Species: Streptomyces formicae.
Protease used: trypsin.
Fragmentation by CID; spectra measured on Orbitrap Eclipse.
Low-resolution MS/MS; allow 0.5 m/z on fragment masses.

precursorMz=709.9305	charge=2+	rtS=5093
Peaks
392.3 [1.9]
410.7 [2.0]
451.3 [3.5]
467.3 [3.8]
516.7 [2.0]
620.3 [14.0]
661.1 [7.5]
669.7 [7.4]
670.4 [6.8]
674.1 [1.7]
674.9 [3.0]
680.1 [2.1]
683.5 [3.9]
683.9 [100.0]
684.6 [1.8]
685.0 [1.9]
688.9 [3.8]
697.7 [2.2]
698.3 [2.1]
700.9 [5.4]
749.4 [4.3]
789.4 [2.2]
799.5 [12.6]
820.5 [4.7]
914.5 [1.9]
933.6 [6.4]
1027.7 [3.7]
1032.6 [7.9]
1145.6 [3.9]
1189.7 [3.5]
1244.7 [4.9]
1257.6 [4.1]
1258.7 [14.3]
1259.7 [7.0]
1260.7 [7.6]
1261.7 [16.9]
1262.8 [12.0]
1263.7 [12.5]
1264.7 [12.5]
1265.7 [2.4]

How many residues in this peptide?
10 residues.

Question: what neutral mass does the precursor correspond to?
That works out to 1417.846 Da: (m/z − 1.00728) × 2.

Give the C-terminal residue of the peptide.
It is arginine (R).

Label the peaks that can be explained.
y6 = 670.4, y7 +E = 799.5, y8 +D = 914.5, y9 +L = 1027.7, b1 +[TMTpro]-S = 392.3, b3 +LD = 620.3, b4 +E = 749.4, b5 +A = 820.5, b6 +L = 933.6, b7 +V = 1032.6, b8 +L = 1145.6, b9 +V = 1244.7, precursor-H2O^2+ = 700.9

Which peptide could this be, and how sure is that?
[TMTpro]-SLDEALVLVR
Probability correct: 0.99

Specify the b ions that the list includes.
b1, b3, b4, b5, b6, b7, b8 and b9.

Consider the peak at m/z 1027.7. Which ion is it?
The peak at m/z 1027.7 comes from y9, that is, the last 9 residues (LDEALVLVR), charge 1+.